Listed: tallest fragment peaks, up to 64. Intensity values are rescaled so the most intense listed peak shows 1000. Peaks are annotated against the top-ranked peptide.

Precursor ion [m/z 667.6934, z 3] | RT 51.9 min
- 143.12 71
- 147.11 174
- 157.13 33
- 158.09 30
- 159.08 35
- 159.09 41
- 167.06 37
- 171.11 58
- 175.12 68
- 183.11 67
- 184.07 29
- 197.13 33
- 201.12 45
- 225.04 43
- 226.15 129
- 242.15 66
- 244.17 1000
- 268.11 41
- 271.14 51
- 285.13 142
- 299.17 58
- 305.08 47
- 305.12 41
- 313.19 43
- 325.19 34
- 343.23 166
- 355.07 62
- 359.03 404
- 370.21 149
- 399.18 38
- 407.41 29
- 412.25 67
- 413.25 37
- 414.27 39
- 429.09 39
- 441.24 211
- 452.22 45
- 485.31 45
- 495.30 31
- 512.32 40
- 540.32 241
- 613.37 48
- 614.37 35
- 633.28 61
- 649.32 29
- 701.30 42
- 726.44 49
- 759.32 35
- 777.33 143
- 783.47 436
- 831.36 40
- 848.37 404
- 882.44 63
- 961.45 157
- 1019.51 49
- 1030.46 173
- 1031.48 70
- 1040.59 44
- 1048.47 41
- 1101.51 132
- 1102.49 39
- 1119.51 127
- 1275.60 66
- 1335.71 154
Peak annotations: 147.11 -> y1 +K; 244.17 -> y2 +P; 343.23 -> y3 +V; 414.27 -> y4 +A; 485.31 -> y5 +A; 613.37 -> y6 +Q; 726.44 -> y7 +L; 783.47 -> y8 +G; 1040.59 -> y11 +SAV; 285.13 -> b2 +FH; 399.18 -> b3 +N; 633.28 -> b5 +SF; 777.33 -> b7 +SG; 848.37 -> b8 +A; 961.45 -> b9 +L; 1048.47 -> b10 +S; 1119.51 -> b11 +A; 1275.60 -> b13 +VG; 226.15 -> y2-H2O; 759.32 -> b7-H2O; 831.36 -> b8-NH3; 1030.46 -> b10-H2O; 1031.48 -> b10-NH3; 1101.51 -> b11-H2O; 1102.49 -> b11-NH3; 143.12 -> internal AV-CO; 159.08 -> internal SA; 171.11 -> internal AV; 183.11 -> internal LS-H2O; 197.13 -> internal VP; 201.12 -> internal LS; 242.15 -> internal LQ; 271.14 -> internal QAA; 299.17 -> internal GLQ; 313.19 -> internal LQA; 370.21 -> internal GLQA
Proposed peptide: FHNSFSGALSAVGLQAAVPK [0.99]
Modifications: none
Formula: C91H141N25O26
Calculated monoisotopic mass: 2000.0480 Da
Precursor error: +5.2 ppm
Intensity explained: 69%
Cleavages seen: 16 of 19
Measured neutral mass: 2000.058 Da

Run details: The specimen is from Sordaria macrospora. Experimental condition: genotype: wild type; medium: SWG medium. The protease here was trypsin. Fragmentation: HCD; instrument: Q Exactive HF.